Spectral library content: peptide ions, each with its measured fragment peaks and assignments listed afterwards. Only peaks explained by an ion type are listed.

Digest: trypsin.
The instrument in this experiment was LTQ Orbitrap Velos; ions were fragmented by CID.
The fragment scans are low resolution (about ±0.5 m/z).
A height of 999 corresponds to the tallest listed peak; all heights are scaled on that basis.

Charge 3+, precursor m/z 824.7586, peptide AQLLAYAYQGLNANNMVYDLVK
313.2; 57 b3 | 426.3; 51 b4 | 497.3; 101 b5 | 637.4; 213 y5 | 638.4; 53 y5 M+1 | 643.4; 63 b6-NH3 | 660.4; 291 b6 | 689.6; 98 b13²⁺ | 726.1; 112 y13²⁺ | 731.5; 164 b7 |
736.5; 264 y6 | 790.1; 320 y14²⁺ | 803.7; 151 b15²⁺ | 867.5; 138 y7 | 869.1; 351 b16²⁺ | 871.8; 505 y15²⁺ | 894.5; 132 b8 | 895.6; 54 b8 M+1 | 907.1; 828 y16²⁺ | 918.4; 134 b17²⁺ |
981.6; 149 y8 | 988.7; 597 y17²⁺ | 1000.3; 98 b18²⁺ | 1022.5; 219 b9 | 1023.9; 176 y18²⁺ | 1079.6; 81 b10 | 1080.6; 138 y19²⁺ | 1095.7; 211 y9 | 1096.6; 86 y9 M+1 | 1114.3; 117 b20²⁺ |
1137.0; 84 y20²⁺ | 1149.5; 52 y10-NH3 | 1163.8; 999 b21²⁺ | 1166.7; 58 y10 | 1192.6; 140 b11 | 1193.7; 52 b11 M+1 | 1280.7; 129 y11 | 1377.8; 64 b13 | 1450.8; 58 y13
Match confidence: confident

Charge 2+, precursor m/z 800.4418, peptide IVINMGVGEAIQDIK
375.2; 65 y3 | 503.3; 133 y4 | 554.3; 71 b5-NH3 | 611.3; 78 b6-NH3 | 616.4; 116 y5 | 687.5; 261 y6 | 694.5; 534 y13²⁺ | 710.4; 231 b7-NH3 | 727.4; 213 b7 | 791.5; 175 precursor-H2O²⁺ |
816.5; 166 y7 | 873.5; 999 y8 | 874.5; 206 y8 M+1 | 896.6; 68 b9-NH3 | 913.5; 105 b9 | 956.6; 84 a10 | 972.6; 184 y9 | 973.5; 78 y9 M+1 | 984.6; 128 b10 | 985.7; 63 b10 M+1 |
1029.6; 768 y10 | 1030.7; 177 y10 M+1 | 1069.6; 73 a11 | 1097.6; 206 b11 | 1098.7; 83 b11 M+1 | 1160.7; 207 y11 | 1161.6; 91 y11 M+1 | 1225.8; 117 b12 | 1274.7; 286 y12 | 1275.7; 93 y12 M+1 |
1340.7; 82 b13 | 1341.8; 73 b13 M+1 | 1387.9; 81 y13 | 1453.7; 176 b14 | 1454.8; 137 b14 M+1
Match confidence: confident